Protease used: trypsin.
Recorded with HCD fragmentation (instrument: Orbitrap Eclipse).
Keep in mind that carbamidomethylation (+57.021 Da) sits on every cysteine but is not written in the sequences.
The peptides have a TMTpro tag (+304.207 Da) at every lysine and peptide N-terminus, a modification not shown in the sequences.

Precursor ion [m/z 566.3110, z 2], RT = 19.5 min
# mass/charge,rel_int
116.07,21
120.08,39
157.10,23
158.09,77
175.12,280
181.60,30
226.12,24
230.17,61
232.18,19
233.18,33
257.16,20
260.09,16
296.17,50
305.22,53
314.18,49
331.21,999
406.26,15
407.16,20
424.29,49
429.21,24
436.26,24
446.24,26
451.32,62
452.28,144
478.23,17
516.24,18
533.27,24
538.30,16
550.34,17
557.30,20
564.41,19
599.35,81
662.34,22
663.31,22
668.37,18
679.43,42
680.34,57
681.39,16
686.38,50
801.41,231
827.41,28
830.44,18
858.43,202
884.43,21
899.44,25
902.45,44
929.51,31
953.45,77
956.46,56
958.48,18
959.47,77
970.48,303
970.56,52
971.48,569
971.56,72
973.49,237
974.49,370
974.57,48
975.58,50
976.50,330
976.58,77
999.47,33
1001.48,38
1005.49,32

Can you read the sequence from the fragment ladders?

A precursor at m/z 566.3110 with charge 2+ means a neutral mass of 1130.607 Da.

y ions: C-terminus first, starting mass water plus a proton (19.018):
y1 175.12: +156.10 = R
y 331.21: +156.09 = a gap that could be R, or G + V
y 446.24: +115.03 = D
y 533.27: +87.03 = S
y 680.34: +147.07 = F
What remains between the final y ion and the whole peptide (MH+)? 451.27 = F with the terminal +304.21

We read the b series from the N-terminus, starting from a proton (1.007):
b1 452.28: +451.27 = F with the terminal +304.21
b2 599.35: +147.07 = F
b3 686.38: +87.03 = S
b4 801.41: +115.03 = D
b5 858.43: +57.02 = G
Gap from the last b ion to MH+ - H2O: 255.17 = a gap that could be R + V

Given the precursor mass, the b ion at 858.43 and the y ion at 175.12 break bonds that are 99.07 apart: V

So the match is FFSDGVR, and its mass works out to 1130.604 Da.

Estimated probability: 99%
Peak assignments:
175.12 y1
331.21 y3
446.24 y4
533.27 y5
680.34 y6
452.28 b1
599.35 b2
686.38 b3
801.41 b4
858.43 b5
158.09 y1-17
257.16 y2-17
314.18 y3-17
429.21 y4-17
516.24 y5-17
663.31 y6-17
668.37 b3-18
424.29 a1
830.44 a5
557.30 precursor-18(2+)
157.10 internal-GV
260.09 internal-SDG
407.16 internal-FSDG
120.08 imm F
305.22 whole tag